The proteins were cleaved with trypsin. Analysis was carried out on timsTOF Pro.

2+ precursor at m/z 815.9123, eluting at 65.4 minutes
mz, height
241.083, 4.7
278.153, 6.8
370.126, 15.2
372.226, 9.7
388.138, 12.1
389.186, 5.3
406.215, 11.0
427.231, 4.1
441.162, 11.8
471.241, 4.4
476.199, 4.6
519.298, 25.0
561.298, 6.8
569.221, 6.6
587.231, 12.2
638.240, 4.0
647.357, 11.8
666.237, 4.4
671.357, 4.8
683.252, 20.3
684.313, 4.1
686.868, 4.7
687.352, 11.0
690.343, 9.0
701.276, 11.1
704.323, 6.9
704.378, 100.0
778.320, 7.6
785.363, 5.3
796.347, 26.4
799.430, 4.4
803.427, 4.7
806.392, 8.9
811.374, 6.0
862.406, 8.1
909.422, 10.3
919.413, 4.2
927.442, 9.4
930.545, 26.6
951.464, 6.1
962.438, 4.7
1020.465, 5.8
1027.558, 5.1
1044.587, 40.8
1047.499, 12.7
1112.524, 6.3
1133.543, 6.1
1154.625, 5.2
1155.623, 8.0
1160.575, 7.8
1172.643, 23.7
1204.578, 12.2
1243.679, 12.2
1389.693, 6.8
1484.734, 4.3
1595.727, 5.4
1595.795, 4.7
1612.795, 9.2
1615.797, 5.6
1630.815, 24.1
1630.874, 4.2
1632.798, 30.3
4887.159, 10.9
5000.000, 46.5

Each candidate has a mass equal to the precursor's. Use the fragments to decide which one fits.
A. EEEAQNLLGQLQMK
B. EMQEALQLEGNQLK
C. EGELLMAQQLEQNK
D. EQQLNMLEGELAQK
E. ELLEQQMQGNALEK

Answer: A
Series b and y, matched ions: 15 for A, 1 for B, 1 for C, 2 for D and 1 for E.

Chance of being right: 99%
Annotated peaks:
241.083: b2-H2O
278.153: y2
370.126: b3-H2O
388.138: b3
389.186: y3-NH3
406.215: y3
427.231: int(AQNL)
441.162: b4-H2O
519.298: y4
569.221: b5-H2O
587.231: b5
647.357: y5
686.868: y12^2+
687.352: y6-NH3
701.276: b6
704.378: y6
796.347: b7-H2O
909.422: b8-H2O
927.442: b8
930.545: y8
1027.558: y9-NH3
1044.587: y9
1112.524: b10
1155.623: y10-NH3
1172.643: y10
1243.679: y11
1630.815: p
Another precursor seems to contribute: LEQTLDELEGSLER (2+, m/z 816.41): y5 561.298, y6 690.343, y7 803.427, y9 1047.499, y10 1160.575, y12 1389.693